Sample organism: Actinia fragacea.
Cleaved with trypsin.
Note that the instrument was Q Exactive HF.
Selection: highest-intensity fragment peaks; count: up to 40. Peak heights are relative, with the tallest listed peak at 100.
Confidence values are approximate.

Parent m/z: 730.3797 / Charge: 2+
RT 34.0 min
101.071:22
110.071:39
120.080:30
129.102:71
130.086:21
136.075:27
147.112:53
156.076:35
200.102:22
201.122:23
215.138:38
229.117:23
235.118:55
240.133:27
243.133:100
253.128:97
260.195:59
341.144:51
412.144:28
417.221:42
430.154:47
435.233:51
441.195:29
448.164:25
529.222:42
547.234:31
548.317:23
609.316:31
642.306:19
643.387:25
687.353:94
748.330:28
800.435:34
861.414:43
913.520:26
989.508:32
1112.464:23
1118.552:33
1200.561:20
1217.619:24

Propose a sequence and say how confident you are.
LEVEKIEDEDLK (confident, 99%)

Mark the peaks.
y1-H2O at 129.102, y1-NH3 at 130.086, y1 at 147.112, a2 at 215.138, b2 at 243.133, y2 at 260.195, y10++ at 609.316, y6 at 748.330, y7 at 861.414, y8 at 989.508, y9 at 1118.552, b10 at 1200.561, y10 at 1217.619

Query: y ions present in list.
y1, y2, y6, y7, y8, y9 and y10.

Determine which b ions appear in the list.
b2 and b10.

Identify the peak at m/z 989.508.
Ion y8 is the peak at m/z 989.508: the last 8 residues (KIEDEDLK), charge 1+.